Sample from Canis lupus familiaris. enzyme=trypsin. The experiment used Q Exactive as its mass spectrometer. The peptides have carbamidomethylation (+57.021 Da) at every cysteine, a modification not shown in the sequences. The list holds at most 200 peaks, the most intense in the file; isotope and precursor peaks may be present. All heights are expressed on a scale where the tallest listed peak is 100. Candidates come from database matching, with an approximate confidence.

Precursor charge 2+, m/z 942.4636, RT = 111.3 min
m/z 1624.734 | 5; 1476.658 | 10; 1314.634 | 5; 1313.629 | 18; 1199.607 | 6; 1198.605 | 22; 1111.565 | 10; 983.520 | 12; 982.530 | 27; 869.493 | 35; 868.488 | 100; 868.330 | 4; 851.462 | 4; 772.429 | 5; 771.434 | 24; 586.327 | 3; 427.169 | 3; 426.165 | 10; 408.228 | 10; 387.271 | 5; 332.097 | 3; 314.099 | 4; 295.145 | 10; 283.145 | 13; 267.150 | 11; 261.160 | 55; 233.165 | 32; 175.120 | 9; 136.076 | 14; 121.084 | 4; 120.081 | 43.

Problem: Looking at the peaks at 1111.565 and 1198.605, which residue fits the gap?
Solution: Measured gap 87.040 versus residue mass 87.032: a match to serine (S).

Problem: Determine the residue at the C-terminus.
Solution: It is arginine (R).

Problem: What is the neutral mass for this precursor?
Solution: (m/z − 1.00728) × 2 = 1882.913 Da.

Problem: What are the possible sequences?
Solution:
* IFFYDSENPPASEVIR | confident, 99%

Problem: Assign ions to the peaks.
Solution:
120.081 imm. F
121.084 imm. F isotope
136.076 imm. Y
175.120 y1
233.165 a2
261.160 b2
267.150 internal FF-CO
295.145 internal FF
387.271 y3
408.228 b3
426.165 internal FYD
427.169 internal FYD isotope
771.434 y7
851.462 y8-NH3
868.488 y8
869.493 y8 isotope
982.530 y9
1111.565 y10
1198.605 y11
1199.607 y11 isotope
1313.629 y12
1314.634 y12 isotope

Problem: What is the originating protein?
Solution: Paraoxonase (PON1, A0A8C0NUH5), residues 291 to 306.

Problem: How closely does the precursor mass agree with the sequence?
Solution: With a calculated m/z of 942.4623, the error comes to +1.3 ppm.

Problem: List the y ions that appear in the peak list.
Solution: y1, y3, y7, y8, y9, y10, y11 and y12.

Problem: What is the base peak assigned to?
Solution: At m/z 868.488 the ion is y8, which denotes the last 8 residues (PPASEVIR), charge 1+.